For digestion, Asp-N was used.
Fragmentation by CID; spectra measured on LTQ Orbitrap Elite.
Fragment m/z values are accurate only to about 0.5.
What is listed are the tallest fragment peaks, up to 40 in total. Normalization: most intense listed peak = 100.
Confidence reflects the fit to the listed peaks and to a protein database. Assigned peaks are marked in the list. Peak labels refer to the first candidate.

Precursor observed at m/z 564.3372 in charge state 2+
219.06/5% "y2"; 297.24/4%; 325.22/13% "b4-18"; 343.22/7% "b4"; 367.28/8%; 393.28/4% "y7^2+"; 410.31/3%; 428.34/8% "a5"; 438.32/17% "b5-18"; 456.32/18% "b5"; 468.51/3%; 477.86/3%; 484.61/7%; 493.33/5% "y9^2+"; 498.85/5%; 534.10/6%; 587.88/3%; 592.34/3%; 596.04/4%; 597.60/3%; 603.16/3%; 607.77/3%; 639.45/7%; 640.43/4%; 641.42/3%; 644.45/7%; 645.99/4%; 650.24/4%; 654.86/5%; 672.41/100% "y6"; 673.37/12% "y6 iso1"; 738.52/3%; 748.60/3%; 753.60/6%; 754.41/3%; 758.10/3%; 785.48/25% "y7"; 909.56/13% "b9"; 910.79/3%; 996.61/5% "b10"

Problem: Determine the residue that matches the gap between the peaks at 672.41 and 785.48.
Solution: The spacing comes out at 113.07. That corresponds to leucine or isoleucine (L/I), residue mass 113.08.

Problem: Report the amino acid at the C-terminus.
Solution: Leucine or isoleucine (L/I)

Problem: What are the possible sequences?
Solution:
- AASIIPKEVSL [high]

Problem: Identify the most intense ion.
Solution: m/z 672.41 represents y6, namely the last 6 residues (PKEVSL), charge 1+.

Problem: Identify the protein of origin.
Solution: Small ribosomal subunit protein uS7B (rps502, Q9P3T6), residues 2 to 12.

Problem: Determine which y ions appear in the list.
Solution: y2, y6, y7 and y9.